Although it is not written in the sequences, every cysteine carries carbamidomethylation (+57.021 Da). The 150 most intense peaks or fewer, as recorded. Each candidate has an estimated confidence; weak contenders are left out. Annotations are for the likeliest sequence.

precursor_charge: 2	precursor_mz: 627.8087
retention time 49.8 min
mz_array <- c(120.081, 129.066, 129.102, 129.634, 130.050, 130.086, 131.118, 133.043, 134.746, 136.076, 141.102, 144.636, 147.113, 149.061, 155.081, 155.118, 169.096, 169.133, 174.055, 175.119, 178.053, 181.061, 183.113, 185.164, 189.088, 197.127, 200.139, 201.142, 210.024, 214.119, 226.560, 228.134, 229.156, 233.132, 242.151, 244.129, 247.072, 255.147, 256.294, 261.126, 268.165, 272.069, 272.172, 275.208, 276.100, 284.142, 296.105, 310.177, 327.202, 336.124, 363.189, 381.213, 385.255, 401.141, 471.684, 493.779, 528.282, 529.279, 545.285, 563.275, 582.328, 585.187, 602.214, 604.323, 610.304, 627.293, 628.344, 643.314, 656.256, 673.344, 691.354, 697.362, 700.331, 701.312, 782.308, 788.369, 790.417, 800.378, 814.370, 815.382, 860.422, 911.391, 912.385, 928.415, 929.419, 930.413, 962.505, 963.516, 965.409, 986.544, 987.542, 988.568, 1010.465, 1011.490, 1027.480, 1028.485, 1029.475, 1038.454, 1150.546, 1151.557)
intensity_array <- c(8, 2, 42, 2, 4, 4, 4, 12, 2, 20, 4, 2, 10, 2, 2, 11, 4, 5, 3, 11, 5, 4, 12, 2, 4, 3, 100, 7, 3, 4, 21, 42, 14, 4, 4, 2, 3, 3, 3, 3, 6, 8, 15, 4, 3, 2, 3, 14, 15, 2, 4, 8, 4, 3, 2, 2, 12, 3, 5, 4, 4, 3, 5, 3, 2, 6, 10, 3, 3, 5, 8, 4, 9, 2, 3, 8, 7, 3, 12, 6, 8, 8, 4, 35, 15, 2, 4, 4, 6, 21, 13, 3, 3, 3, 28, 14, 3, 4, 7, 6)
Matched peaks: F immonium = 120.081, y1-18 = 129.102, y1-17 = 130.086, Y immonium = 136.076, y1 = 147.113, a2 = 200.139, a2+i = 201.142, int VN = 214.119, b2 = 228.134, y2 = 310.177, b3 = 327.202, y3 = 381.213, int NNGD = 401.141, y4 = 528.282, y5 = 643.314, y6 = 700.331, y7 = 814.370, y8-17 = 911.391, y8 = 928.415, y8+i = 929.419, y9-17 = 1010.465, y9 = 1027.480, y9+i = 1028.485
ID: NLVNNGDFAYK [99%]
PTMs: none | Molecular formula: C56H83N15O18 | Precursor error: -1.0 ppm | Intensity explained: 51% | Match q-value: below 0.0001 | Source protein: Beta-glucanase/beta-glucan synthetase (Ferpe_0450, H9UAP7) | Position in protein: 231-241 | Protein's organism: Fervidobacterium pennivorans | Observed mass: 1253.603 Da | Specificity: one end was not made by the enzyme | Residues the ladder does not order: N1-L2

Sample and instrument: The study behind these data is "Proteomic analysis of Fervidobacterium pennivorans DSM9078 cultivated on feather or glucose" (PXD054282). The sample was taken from Fervidobacterium pennivorans DSM 9078. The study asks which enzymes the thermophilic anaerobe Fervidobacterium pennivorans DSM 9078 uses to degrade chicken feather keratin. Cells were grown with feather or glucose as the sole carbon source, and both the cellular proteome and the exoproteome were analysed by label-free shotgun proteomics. Proteins were extracted by bead-beating, briefly run into SDS-PAGE as a single band, alkylated and digested with trypsin. Peptides were analysed on an Orbitrap Exploris 480 in data-dependent mode and quantified by spectral counting. Sample details: strain: DSM 9078; genome: CP003260. Proteolysis: trypsin. The mass spectrometer used for acquisition was Orbitrap Exploris 480.